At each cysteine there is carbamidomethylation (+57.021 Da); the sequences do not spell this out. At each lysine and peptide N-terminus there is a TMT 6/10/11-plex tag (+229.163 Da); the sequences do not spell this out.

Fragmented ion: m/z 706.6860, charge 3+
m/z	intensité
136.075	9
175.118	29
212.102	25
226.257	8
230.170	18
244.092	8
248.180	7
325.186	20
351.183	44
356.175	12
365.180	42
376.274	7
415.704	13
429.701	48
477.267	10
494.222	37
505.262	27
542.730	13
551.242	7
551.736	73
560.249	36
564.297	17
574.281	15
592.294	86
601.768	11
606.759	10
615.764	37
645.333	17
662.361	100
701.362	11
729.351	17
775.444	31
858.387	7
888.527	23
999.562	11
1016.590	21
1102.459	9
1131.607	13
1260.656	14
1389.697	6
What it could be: {"SGMSHEEDQLIPNLYR": "99%"}
Bond coverage: 10 of 15
Protein: Pre-mRNA-processing-splicing factor 8 (PRPF8, Q6P2Q9)
Species: Homo sapiens
Residues whose order the peaks leave open: S1-M3, P12-Y15
Interpreted peaks: 136.08: imm Y, 175.12: y1, 212.10: int(PN), 230.17: whole tag, 244.09: int(DQ), 325.19: int(IPN), 356.18: b5-H2O++, 365.18: b5++, 429.70: b6++, 477.27: a3, 494.22: b7++, 505.26: b3, 542.73: b8-H2O++, 551.74: b8++, 564.30: a4, 574.28: b4-H2O, 592.29: b4, 606.76: b9-H2O++, 615.76: b9++, 645.33: y5-NH3, 662.36: y5, 701.36: a5, 729.35: b5, 775.44: y6, 858.39: b6, 888.53: y7, 999.56: y8-NH3, 1016.59: y8, 1102.46: b8, 1131.61: y9, 1260.66: y10, 1389.70: y11

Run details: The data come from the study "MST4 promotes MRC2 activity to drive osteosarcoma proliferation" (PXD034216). Species: Homo sapiens. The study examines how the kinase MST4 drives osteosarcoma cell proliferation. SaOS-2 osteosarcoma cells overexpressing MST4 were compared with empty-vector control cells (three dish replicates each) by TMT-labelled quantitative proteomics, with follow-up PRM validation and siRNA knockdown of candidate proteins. Conditions of this sample: strain: SaOS-2; material: osteosarcoma cells; tmt mix: MST4 overexpression and empty vector control, three replicates each. Protease used: trypsin. Fragmentation was carried out by HCD, with Orbitrap Fusion as the instrument.